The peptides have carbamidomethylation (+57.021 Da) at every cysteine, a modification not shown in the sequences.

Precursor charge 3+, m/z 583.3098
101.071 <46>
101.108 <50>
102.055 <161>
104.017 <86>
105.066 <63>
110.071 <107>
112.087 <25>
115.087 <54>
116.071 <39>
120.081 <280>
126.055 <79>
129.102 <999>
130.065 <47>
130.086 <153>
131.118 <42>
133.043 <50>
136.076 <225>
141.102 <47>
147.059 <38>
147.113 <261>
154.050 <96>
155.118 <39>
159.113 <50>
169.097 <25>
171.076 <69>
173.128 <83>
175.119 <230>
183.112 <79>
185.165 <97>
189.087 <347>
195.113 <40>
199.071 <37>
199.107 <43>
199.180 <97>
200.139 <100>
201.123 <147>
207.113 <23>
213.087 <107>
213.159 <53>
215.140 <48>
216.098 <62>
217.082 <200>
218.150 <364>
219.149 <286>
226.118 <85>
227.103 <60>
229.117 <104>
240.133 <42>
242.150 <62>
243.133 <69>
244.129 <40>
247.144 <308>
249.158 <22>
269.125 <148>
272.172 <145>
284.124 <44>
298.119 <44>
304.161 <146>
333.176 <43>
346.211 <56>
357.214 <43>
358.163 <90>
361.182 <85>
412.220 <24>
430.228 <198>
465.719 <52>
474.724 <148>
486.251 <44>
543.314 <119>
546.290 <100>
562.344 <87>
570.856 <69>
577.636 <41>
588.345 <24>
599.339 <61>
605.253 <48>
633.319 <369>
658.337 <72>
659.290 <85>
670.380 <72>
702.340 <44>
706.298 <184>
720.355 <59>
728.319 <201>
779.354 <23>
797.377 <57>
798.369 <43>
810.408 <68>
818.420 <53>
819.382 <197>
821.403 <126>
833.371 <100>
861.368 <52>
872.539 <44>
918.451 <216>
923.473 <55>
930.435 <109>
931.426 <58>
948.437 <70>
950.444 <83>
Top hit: KDLEIAKEYDLPDAK
Confidence in the match: confident
Molecular formula: C78H126N18O27
Theoretical neutral mass: 1746.9040 Da
Mass error: +2.1 ppm
Intensity explained: 35%
Backbone bonds with an ion: 14 of 14
Neutral mass: 1746.908 Da
Peak labels:
101.11 → a1
102.06 → imm. E
129.10 → y1-H2O
130.09 → y1-NH3
136.08 → imm. Y
147.11 → y1
200.14 → y2-H2O
201.12 → y2-NH3
218.15 → y2
226.12 → b2-H2O
227.10 → b2-NH3
244.13 → b2
284.12 → internal-PDA
333.18 → y3
357.21 → b3
358.16 → internal-DLE
412.22 → y4-H2O
430.23 → y4
486.25 → b4
543.31 → y5
577.64 → precursor-NH3^3+
599.34 → b5
658.34 → y6
670.38 → b6
810.41 → y14^2+
821.40 → y7
950.44 → y8

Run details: The sample analysed here came from Homo sapiens. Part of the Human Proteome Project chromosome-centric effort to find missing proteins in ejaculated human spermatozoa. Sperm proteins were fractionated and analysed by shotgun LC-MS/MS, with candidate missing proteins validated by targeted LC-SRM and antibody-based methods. Experimental condition: material: ejaculated spermatozoa. The protein sample was treated with trypsin for digestion. The data were collected using HCD fragmentation.